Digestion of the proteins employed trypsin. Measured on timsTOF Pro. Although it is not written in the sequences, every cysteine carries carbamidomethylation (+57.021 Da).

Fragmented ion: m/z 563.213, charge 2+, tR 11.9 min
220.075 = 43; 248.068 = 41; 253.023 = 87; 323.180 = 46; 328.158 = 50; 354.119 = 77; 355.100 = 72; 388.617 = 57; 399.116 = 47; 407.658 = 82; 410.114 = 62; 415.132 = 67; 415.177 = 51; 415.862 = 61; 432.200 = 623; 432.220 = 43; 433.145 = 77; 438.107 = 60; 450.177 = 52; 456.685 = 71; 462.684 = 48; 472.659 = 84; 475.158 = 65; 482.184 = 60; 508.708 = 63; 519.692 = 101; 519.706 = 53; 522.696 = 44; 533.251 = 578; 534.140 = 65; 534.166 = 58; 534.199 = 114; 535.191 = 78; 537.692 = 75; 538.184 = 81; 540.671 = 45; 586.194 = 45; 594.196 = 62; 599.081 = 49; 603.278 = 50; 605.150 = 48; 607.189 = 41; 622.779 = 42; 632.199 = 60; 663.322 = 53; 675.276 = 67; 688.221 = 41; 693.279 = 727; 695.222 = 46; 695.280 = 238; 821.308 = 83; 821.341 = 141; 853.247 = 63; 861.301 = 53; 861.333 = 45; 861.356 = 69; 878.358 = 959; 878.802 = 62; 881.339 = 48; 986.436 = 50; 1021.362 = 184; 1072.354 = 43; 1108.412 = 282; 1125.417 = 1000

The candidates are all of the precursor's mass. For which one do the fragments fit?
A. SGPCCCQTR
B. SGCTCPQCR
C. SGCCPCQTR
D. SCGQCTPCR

Best fit: D
Looking at matched b and y ions, we get 1 for A, 2 for B, 2 for C and 8 for D.

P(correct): 0.99
Fragment matches: a2 (220.075) | b2 (248.068) | b4-H2O (415.132) | y3-NH3 (415.177) | y3 (432.200) | b4 (433.145) | y8++ (519.706) | y4 (533.251) | y5-H2O (675.276) | y5 (693.279) | y6 (821.341) | y7-NH3 (861.333) | y7 (878.358) | y8-NH3 (1021.362) | p (1125.417)